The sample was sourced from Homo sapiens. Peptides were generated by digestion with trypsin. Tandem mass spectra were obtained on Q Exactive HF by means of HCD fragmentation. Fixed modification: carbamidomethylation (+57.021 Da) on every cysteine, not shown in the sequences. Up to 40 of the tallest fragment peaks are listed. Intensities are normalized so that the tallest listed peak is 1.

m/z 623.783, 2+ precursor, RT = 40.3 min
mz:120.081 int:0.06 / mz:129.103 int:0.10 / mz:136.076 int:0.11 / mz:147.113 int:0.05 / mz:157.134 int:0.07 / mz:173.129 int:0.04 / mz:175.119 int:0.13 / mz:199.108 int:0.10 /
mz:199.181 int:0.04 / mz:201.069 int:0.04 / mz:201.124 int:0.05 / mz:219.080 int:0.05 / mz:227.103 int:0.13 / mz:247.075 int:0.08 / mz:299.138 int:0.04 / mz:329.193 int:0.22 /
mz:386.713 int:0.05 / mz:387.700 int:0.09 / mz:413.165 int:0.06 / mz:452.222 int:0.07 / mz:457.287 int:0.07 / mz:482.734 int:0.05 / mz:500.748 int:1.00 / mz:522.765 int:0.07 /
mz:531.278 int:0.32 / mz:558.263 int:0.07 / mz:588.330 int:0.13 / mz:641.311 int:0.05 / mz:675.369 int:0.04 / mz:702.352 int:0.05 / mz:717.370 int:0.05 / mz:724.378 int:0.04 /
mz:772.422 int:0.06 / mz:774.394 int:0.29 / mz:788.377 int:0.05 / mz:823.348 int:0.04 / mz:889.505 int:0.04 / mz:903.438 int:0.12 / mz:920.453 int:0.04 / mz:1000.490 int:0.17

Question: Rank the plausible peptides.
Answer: MDPEGEMKPGR
Estimated confidence: near certain, 99%

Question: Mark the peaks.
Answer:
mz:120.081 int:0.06 [none] / mz:129.103 int:0.10 [none] / mz:136.076 int:0.11 [none] / mz:147.113 int:0.05 [none] / mz:157.134 int:0.07 [none] / mz:173.129 int:0.04 [none] / mz:175.119 int:0.13 [y1] / mz:199.108 int:0.10 [PE-CO internal] /
mz:199.181 int:0.04 [none] / mz:201.069 int:0.04 [none] / mz:201.124 int:0.05 [none] / mz:219.080 int:0.05 [a2] / mz:227.103 int:0.13 [PE internal] / mz:247.075 int:0.08 [b2] / mz:299.138 int:0.04 [none] / mz:329.193 int:0.22 [y3] /
mz:386.713 int:0.05 [none] / mz:387.700 int:0.09 [y7^2] / mz:413.165 int:0.06 [PEGE internal] / mz:452.222 int:0.07 [y8^2] / mz:457.287 int:0.07 [y4] / mz:482.734 int:0.05 [none] / mz:500.748 int:1.00 [y9^2] / mz:522.765 int:0.07 [none] /
mz:531.278 int:0.32 [none] / mz:558.263 int:0.07 [y10^2] / mz:588.330 int:0.13 [y5] / mz:641.311 int:0.05 [none] / mz:675.369 int:0.04 [none] / mz:702.352 int:0.05 [none] / mz:717.370 int:0.05 [y6] / mz:724.378 int:0.04 [none] /
mz:772.422 int:0.06 [none] / mz:774.394 int:0.29 [y7] / mz:788.377 int:0.05 [none] / mz:823.348 int:0.04 [none] / mz:889.505 int:0.04 [none] / mz:903.438 int:0.12 [y8] / mz:920.453 int:0.04 [none] / mz:1000.490 int:0.17 [y9]